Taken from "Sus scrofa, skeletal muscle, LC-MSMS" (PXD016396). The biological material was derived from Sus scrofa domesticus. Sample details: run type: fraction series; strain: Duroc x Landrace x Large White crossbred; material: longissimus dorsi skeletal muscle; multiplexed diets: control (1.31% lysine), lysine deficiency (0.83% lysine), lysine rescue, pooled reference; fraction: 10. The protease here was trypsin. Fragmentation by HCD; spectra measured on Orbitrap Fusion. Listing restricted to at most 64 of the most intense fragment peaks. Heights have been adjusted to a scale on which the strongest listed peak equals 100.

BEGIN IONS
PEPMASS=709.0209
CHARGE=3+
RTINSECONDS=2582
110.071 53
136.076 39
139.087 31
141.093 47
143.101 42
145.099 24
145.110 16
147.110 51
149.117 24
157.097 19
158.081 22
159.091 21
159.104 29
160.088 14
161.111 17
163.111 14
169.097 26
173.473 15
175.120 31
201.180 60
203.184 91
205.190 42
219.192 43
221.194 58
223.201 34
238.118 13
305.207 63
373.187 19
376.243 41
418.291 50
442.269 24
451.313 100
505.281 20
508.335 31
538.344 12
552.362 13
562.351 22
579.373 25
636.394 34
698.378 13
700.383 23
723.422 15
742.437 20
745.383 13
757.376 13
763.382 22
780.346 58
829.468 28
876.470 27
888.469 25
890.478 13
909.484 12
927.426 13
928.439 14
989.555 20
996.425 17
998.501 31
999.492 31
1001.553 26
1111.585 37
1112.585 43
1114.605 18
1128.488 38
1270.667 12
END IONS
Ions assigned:
y(1) 451.313
y(2) 579.373
y(3) 742.437
y(4) 829.468
b(1) 376.243
b(4) 780.346
b(7) 1128.488
y(2)-NH3 562.351
b(6)-H2O 996.425
immonium Y 136.076
Suggested sequence: (itraq8)-AEC(cam)DFSNPASYQK(itraq8)
ID confidence: 0.99
Mods: an iTRAQ 8-plex tag on the N-terminus, carbamidomethylation on C3 and an iTRAQ 8-plex tag on K13
Monoisotopic mass: 2124.0407 Da
Precursor error: +0.1 ppm
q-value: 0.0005